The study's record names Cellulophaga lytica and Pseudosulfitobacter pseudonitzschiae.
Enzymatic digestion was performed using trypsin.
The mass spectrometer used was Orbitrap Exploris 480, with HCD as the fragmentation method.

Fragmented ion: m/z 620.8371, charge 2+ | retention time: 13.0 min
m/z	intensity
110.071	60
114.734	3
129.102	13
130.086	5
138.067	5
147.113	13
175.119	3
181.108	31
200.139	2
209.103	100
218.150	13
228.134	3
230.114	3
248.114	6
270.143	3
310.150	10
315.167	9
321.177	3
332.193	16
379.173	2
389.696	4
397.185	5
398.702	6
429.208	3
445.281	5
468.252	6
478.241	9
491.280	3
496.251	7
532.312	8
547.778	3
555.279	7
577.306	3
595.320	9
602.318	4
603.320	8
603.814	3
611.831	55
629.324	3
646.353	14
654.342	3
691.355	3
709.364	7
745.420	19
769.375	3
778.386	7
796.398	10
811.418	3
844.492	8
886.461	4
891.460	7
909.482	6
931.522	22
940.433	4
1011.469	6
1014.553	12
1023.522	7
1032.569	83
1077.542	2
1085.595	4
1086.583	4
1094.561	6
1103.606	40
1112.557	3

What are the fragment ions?
y1+ = 147.113, y2+ = 218.150, y3+ = 332.193, y4+ = 445.281, y5+ = 532.312, y6+ = 646.353, y7+ = 745.420, y8+ = 844.492, y9+ = 931.522, y10+ = 1032.569, y11+ = 1103.606, b2+ = 209.103, b3+ = 310.150, b4+ = 397.185, b5+ = 496.251, b6+ = 595.320, b7+ = 709.364, b8+ = 796.398, b8++ = 398.702, b9+ = 909.482, b10+ = 1023.522, b11+ = 1094.561, b11++ = 547.778, y1-H2O+ = 129.102, y1-NH3+ = 130.086, y2-H2O+ = 200.139, y3-NH3+ = 315.167, y6-NH3+ = 629.324, y10-H2O+ = 1014.553, y11-H2O+ = 1085.595, y11-NH3+ = 1086.583, b4-H2O+ = 379.173, b5-H2O+ = 478.241, b6-H2O+ = 577.306, b7-H2O+ = 691.355, b8-H2O+ = 778.386, b8-H2O++ = 389.696, b11-NH3+ = 1077.542, a2+ = 181.108, precursor-H2O++ = 611.831, internal LN = 228.134, internal NSLN = 429.208, imm(H) = 110.071

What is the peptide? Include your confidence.
* HATSVVNSLNAK, firm
Probably mixed in: QTAGNDVSFSSK (2+, m/z 620.79): b2+ = 230.114, y3+ = 321.177, y5+ = 555.279, y6+ = 654.342, y7+ = 769.375, y9+ = 940.433, y10+ = 1011.469